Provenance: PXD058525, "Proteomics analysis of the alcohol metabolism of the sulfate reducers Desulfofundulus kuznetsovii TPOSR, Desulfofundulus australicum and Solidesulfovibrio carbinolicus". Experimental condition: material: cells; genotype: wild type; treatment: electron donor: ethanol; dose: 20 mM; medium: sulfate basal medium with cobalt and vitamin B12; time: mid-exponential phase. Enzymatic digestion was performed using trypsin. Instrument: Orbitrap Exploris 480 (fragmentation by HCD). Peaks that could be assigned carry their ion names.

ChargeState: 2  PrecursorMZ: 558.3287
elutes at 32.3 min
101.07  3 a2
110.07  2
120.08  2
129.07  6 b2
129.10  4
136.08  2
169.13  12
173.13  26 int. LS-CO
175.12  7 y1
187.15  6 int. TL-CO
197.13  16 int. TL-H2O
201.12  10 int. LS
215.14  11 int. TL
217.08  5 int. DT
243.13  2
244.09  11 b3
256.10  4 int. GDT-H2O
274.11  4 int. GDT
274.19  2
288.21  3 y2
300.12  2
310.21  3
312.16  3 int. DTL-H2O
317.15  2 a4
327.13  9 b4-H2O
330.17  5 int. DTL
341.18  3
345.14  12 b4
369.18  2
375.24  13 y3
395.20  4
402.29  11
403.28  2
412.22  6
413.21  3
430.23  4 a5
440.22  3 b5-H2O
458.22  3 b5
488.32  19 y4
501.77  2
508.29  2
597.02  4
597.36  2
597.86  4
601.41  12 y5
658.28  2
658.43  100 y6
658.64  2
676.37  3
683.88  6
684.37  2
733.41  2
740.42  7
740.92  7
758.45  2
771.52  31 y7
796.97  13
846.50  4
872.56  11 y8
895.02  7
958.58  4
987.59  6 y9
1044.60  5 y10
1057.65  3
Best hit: AGDTLGLLSLR
P(correct): 0.99
PTMs: none | Theoretical neutral mass: 1114.6346 Da | Matched intensity: 71% | Observed mass: 1114.643 Da